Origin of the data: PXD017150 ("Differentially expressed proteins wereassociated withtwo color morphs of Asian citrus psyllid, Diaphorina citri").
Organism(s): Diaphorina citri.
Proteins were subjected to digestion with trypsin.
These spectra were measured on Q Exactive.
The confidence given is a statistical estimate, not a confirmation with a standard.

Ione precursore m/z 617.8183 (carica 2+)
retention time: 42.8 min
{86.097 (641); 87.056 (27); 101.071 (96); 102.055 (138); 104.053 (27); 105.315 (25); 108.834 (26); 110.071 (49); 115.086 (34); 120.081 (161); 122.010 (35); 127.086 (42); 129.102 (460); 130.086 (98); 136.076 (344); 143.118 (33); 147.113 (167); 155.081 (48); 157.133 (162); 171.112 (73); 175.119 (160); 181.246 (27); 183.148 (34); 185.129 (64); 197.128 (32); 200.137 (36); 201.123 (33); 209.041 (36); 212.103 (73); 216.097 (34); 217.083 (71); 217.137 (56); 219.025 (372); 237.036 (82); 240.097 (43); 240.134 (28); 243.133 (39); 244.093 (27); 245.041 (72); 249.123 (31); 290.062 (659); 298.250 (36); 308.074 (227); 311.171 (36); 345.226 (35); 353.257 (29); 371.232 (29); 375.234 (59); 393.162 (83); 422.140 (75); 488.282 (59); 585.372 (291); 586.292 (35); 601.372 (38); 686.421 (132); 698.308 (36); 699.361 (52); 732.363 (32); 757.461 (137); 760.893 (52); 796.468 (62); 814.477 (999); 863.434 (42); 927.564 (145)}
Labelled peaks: {"y1": 175.12, "y3": 375.23, "y5": 585.37, "y6": 686.42, "y7": 757.46, "y8": 814.48, "y9": 927.56, "b2": 237.04, "b3": 308.07, "y8-H2O": 796.47, "b2-H2O": 219.03, "b3-H2O": 290.06, "a1": 122.01, "a2": 209.04, "int. IG-CO": 143.12, "int. AI-CO": 157.13, "int. IG": 171.11, "int. AI": 185.13, "int. IS": 201.12, "immonium L/I": 86.10}
Proposed peptides:
1) C[+45.9877]SAIGATPISIR (confidence 0.99)
Modified residues: methylthio (MMTS) blocking on C1
Elemental formula: C51H91N15O16S2
Error: +0.9 ppm
Share of listed intensity explained: 59%
Bonds covered: 8 of 11
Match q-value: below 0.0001
Observed mass: 1233.622 Da